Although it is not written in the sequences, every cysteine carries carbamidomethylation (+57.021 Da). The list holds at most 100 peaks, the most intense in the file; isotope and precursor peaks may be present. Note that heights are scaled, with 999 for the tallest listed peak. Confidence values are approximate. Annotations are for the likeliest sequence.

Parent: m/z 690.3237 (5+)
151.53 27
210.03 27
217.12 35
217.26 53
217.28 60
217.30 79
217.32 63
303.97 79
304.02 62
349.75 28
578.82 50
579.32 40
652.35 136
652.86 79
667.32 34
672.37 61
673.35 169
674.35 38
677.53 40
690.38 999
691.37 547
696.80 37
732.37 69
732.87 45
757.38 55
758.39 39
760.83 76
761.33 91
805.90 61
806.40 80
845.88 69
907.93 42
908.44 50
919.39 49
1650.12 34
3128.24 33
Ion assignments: y10++ at 578.82, y10++ M+1 at 579.32, y11++ at 652.35, y11++ M+1 at 652.86, precursor-CH4SO^5 at 677.53, b12++ at 696.80, y12++ at 732.37, y12++ M+1 at 732.87, y6 at 757.38, y6 M+1 at 758.39, b13++ at 760.83, b13++ M+1 at 761.33, y13++ at 805.90, y13++ M+1 at 806.40, b15++ at 845.88, y15++ at 907.93, b16++ at 919.39
Peptide: EGSTHNWQHVTDQIGM[+15.9949]FCFTGLKPEQVER
Confidence in the match: probable
PTMs: oxidation on M16
Elemental formula: C149H223N43O48S2
Calculated mass: 3446.5772 Da
Share of listed intensity explained: 30%
Order taken from the database: E1-D12, T20-K23, P24-R29

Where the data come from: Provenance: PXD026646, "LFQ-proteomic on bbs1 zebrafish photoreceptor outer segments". Sample: Danio rerio. Study of the role of Bbs1/BBSome in zebrafish photoreceptor outer segment protein composition. Outer segments were mechanically isolated and sucrose-gradient enriched from adult (5 month) zygotic bbs1 mutants and wild-type sibling controls (4 pooled samples each) and analysed by label-free quantitative proteomics. Outer segments isolated from dissected retinae, sucrose gradient enrichment, iST kit digestion (trypsin), iRT spike-in; nanoLC C18 (M-Class) on Q Exactive HF-X, DDA top20 HCD, label-free quantification. Conditions of this sample: material: photoreceptor outer segments (retina); genotype: bbs1 knockout; time: adult, 5 months; extract: sucrose gradient enriched outer segments. The proteins were cleaved with trypsin. The peptide ions were fragmented by HCD.